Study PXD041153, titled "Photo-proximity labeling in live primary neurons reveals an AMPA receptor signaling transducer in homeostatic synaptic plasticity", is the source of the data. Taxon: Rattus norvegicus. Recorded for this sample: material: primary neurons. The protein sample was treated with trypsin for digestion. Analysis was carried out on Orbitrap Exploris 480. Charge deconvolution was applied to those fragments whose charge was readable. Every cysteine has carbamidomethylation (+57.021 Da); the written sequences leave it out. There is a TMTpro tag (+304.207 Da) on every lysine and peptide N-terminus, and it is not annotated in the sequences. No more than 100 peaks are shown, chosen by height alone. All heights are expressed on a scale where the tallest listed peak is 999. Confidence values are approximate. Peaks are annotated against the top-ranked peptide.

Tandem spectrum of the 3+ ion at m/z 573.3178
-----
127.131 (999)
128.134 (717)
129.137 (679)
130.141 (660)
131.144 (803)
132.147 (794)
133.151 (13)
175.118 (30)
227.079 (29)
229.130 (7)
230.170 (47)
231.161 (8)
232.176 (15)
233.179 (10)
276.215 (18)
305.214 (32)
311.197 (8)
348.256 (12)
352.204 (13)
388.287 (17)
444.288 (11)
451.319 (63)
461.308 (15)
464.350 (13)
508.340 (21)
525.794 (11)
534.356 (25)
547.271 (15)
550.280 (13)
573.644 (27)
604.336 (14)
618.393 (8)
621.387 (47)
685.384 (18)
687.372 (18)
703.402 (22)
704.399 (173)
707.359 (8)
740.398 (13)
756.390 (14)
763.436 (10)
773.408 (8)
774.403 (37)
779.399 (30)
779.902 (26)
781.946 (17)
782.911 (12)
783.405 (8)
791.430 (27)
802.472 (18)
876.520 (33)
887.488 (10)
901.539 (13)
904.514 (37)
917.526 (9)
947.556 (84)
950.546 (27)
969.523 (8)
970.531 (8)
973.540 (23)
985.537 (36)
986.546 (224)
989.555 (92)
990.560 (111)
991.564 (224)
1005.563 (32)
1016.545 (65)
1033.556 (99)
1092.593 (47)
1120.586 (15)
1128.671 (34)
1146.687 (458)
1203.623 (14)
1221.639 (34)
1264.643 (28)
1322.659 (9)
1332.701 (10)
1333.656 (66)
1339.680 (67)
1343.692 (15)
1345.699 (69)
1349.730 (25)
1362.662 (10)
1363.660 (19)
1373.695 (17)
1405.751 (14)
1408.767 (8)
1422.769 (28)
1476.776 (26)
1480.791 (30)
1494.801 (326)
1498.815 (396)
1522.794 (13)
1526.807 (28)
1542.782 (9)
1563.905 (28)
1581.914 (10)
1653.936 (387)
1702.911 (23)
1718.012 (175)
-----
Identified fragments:
y1+ +K 451.319
y3+ +SM(ox) 685.384
b1++ +R 231.161
b3+ +QD 704.399
b4+ +S 791.430
b5+ +L 904.514
b6+ +E 1033.556
b7+ +S 1120.586
y2-CH4SO+ 534.356
y3-CH4SO+ 621.387
y6-CH4SO+ 950.546
b3-NH3+ 687.372
b4-NH3+ 774.403
b5-NH3+ 887.488
b8-CH4SO+ 1203.623
a4+ 763.436
a5+ 876.520
a6+ 1005.563
a7+ 1092.593
tag ion 305.214
reporter 127.131
reporter 128.134
reporter 129.137
reporter 130.141
reporter 131.144
reporter 132.147
reporter 133.151
Interpretation: RQDSLESM(ox)K
P(correct): 0.90
Other candidates: none found
Mass error: -0.6 ppm
Explained intensity: 59%
Bond coverage: 7 of 8
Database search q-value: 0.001
From protein: Desmoplakin (Dsp, F1LMV6)